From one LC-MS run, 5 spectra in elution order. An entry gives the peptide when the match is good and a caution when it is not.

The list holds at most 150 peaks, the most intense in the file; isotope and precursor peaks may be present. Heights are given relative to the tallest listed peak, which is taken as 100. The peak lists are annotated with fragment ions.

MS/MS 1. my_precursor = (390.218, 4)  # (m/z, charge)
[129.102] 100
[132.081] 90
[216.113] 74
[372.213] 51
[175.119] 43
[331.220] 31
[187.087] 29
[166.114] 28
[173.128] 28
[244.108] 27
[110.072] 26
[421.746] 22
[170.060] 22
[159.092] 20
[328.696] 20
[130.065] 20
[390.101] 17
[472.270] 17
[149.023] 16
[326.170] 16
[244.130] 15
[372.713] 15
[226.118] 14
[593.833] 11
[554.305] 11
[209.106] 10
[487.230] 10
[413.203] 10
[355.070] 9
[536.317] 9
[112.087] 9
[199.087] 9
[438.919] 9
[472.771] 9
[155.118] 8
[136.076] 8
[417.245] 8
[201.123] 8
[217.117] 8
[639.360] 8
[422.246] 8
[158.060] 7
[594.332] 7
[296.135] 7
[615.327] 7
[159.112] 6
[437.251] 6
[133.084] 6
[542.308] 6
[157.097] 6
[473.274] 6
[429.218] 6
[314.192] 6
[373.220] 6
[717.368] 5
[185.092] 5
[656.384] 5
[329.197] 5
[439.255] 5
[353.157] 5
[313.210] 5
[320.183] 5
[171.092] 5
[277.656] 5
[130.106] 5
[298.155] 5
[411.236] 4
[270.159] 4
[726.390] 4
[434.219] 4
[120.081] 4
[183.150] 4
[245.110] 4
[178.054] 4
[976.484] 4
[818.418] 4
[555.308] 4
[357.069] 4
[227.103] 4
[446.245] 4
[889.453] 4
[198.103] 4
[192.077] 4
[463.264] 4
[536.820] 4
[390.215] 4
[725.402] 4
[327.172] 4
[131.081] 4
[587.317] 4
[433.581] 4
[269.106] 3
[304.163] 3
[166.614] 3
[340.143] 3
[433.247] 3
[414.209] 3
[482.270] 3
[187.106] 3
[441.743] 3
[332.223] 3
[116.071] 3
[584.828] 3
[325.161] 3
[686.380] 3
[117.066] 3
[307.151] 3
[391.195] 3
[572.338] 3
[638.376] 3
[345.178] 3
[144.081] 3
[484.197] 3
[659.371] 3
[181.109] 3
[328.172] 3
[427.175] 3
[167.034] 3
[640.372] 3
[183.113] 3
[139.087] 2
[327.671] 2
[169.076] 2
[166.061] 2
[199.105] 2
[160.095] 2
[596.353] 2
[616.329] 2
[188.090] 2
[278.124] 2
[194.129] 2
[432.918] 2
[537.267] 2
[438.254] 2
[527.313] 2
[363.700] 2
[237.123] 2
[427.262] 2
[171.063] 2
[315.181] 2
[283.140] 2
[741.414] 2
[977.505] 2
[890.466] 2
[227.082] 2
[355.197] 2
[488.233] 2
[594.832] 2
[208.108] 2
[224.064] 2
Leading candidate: not identified

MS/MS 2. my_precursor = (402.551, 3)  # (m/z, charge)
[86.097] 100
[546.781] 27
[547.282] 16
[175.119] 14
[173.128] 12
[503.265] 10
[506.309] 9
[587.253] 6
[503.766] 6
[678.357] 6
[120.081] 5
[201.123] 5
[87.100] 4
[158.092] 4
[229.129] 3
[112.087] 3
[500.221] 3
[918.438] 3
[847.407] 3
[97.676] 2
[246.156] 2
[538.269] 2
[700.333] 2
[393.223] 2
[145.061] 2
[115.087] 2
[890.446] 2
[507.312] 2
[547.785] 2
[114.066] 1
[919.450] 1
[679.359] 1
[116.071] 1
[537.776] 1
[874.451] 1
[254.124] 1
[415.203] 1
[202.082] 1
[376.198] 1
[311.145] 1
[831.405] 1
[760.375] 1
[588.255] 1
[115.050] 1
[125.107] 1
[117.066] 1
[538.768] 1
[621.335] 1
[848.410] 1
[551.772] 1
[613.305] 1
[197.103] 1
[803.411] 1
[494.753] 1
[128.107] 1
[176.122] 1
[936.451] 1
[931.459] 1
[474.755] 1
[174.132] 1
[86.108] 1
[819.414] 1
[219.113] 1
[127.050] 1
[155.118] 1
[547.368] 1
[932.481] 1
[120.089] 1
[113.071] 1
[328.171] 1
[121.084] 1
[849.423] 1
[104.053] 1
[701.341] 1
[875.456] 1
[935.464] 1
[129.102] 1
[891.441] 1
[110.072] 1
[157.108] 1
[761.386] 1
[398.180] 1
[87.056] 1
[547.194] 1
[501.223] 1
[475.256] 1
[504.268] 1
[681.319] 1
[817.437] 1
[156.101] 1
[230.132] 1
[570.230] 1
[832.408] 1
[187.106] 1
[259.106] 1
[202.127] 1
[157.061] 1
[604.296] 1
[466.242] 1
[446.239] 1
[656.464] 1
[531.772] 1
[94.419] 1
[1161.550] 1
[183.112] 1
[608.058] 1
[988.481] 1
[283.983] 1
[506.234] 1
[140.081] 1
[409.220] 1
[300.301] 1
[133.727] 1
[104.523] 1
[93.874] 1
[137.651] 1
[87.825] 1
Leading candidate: unidentified

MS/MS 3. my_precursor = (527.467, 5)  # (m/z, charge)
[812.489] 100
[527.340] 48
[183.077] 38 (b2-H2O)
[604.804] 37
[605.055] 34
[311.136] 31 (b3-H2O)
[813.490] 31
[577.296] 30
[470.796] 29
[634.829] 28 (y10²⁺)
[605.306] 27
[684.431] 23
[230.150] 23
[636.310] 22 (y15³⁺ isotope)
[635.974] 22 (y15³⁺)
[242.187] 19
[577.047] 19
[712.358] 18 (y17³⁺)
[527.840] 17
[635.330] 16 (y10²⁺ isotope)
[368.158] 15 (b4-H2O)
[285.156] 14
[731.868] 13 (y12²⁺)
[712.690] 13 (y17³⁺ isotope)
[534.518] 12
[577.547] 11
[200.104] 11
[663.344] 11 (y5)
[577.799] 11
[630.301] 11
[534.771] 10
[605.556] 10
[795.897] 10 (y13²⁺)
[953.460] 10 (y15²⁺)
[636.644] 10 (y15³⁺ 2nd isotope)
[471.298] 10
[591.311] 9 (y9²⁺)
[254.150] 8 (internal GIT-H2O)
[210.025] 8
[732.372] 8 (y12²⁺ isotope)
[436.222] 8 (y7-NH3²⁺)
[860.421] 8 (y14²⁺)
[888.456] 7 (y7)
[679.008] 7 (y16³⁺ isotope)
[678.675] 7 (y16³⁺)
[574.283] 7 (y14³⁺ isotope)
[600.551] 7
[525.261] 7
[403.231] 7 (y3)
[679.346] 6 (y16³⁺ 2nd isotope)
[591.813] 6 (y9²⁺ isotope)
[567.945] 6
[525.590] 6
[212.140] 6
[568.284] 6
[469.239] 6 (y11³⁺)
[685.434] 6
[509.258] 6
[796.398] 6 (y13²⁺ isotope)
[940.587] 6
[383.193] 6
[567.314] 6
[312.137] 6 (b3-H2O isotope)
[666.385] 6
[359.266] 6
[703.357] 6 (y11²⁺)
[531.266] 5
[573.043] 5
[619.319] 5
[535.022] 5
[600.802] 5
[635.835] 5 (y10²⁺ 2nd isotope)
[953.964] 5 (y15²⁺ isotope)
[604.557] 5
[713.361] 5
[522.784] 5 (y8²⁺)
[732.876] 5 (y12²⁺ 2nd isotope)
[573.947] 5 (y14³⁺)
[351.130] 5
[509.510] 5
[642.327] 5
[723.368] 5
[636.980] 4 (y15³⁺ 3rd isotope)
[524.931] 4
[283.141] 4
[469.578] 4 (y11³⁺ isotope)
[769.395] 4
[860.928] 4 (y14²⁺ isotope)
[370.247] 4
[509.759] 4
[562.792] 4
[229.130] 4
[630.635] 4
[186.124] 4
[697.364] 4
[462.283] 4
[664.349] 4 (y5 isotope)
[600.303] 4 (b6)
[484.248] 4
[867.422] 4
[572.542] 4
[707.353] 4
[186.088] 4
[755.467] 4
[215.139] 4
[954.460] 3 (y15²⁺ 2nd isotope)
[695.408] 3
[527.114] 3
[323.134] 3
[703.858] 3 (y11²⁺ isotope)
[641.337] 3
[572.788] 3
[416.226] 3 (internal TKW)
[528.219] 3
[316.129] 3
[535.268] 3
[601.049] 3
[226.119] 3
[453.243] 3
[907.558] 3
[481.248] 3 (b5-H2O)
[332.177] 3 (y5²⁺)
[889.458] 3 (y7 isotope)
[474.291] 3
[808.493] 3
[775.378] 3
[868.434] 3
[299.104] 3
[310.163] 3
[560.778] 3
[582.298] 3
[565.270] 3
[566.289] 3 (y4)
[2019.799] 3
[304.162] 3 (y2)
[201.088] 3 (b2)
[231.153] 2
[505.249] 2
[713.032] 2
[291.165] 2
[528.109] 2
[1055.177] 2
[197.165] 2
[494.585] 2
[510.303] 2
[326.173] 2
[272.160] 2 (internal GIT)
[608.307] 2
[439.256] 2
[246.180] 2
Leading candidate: EAQGITKWEQGHSHRPQPYVER - high
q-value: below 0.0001 | Taxon: Leishmania tarentolae | Stretches of unproven order: E1-A2, Q3-I5, P16-Q17, E21-R22
Probably mixed in: IKGAPLDLVK [z=2] - b2 242.187, y2 246.180, y3 359.266, b4 370.247, y4 474.291, y6 684.431, b7 695.408, y7 755.467, b8 808.493, y8 812.489, b9 907.558, y9 940.587

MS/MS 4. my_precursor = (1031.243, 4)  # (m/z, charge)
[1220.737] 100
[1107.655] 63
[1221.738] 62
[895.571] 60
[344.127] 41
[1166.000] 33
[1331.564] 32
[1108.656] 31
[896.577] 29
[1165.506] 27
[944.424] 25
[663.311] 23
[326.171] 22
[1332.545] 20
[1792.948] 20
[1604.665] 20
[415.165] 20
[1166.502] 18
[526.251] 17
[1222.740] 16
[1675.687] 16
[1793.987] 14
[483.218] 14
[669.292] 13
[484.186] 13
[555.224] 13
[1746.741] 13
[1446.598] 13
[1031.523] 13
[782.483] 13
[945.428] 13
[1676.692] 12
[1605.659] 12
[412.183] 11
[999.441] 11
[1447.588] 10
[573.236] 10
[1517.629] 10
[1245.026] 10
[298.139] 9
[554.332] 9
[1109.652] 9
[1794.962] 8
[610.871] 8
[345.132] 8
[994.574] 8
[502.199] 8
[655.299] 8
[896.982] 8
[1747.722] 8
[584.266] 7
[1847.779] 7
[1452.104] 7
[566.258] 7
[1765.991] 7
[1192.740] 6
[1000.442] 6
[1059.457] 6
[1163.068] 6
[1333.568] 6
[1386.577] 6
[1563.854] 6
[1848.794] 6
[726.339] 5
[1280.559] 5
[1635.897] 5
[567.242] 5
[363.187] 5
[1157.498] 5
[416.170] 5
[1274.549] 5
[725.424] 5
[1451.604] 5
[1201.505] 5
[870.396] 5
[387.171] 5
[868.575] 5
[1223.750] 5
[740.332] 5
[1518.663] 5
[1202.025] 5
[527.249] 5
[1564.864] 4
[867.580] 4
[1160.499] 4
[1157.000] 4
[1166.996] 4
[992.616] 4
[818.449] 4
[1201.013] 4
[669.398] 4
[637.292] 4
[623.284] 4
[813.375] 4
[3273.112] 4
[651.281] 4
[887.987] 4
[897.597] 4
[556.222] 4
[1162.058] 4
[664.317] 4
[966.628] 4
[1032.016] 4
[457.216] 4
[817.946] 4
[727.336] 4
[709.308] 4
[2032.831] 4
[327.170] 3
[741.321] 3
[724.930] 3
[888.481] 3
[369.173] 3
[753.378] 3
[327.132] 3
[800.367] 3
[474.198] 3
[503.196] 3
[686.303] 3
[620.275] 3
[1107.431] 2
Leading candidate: no peptide assigned

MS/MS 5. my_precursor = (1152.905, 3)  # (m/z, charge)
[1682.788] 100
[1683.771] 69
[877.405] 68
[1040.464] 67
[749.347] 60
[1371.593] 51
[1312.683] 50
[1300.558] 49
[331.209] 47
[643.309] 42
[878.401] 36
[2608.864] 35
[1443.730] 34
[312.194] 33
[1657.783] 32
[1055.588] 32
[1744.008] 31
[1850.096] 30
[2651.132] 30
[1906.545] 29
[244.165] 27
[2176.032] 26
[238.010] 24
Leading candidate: no confident match

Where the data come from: The study covers Leishmania tarentolae and Trypanosoma cruzi cruzi. The enzyme used for digestion was trypsin. For these measurements the instrument was Q Exactive and fragmentation was done by HCD.